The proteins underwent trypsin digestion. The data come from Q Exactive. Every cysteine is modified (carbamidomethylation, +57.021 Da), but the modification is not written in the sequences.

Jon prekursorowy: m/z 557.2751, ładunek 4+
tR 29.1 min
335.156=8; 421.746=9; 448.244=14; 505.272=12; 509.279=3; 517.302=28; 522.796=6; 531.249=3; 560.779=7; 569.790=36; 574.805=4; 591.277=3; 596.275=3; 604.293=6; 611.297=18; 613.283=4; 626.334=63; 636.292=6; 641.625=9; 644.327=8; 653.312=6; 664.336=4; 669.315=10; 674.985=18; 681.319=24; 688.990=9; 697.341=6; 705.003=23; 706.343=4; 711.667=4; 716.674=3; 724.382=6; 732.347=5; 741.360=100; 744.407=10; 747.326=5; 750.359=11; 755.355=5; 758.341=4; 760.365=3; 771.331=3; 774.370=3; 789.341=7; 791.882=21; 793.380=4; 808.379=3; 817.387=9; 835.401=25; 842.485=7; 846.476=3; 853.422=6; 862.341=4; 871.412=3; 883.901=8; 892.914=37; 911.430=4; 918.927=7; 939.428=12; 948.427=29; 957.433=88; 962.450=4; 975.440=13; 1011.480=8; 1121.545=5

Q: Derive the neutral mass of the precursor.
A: 2225.071 Da, from (m/z − 1.00728) × 4.

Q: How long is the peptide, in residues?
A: Residue count: 18.

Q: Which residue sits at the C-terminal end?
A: Arginine (R).

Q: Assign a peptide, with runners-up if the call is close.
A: IAKEDSTDDIERELYICR [near certain, 99%]

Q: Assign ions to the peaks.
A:
- y2, 335.156
- y7²⁺, 505.272
- y8-H2O²⁺, 560.779
- y8²⁺, 569.790
- y4, 611.297
- y9²⁺, 626.334
- b6, 644.327
- y16³⁺, 681.319
- y17³⁺, 705.003
- y5, 724.382
- y11-H2O²⁺, 732.347
- y11²⁺, 741.360
- y12²⁺, 791.882
- y13²⁺, 835.401
- y6, 853.422
- y14-H2O²⁺, 883.901
- y14²⁺, 892.914
- y15-H2O²⁺, 948.427
- y15²⁺, 957.433
- b9, 975.440
- y8-NH3, 1121.545

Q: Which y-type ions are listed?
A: y2, y4, y5, y6, y7, y8, y9, y11, y12, y13, y14, y15, y16 and y17.

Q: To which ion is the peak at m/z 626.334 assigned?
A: Peak m/z 626.334 -> y9²⁺: the last 9 residues (IERELYICR), charge 2+.

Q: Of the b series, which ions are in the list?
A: b6 and b9.

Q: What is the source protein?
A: Ferredoxin-dependent glutamate synthase 1, chloroplastic/mitochondrial (GLU1, Q9ZNZ7), residues 240 to 257 (other genes whose proteins hold it: 3).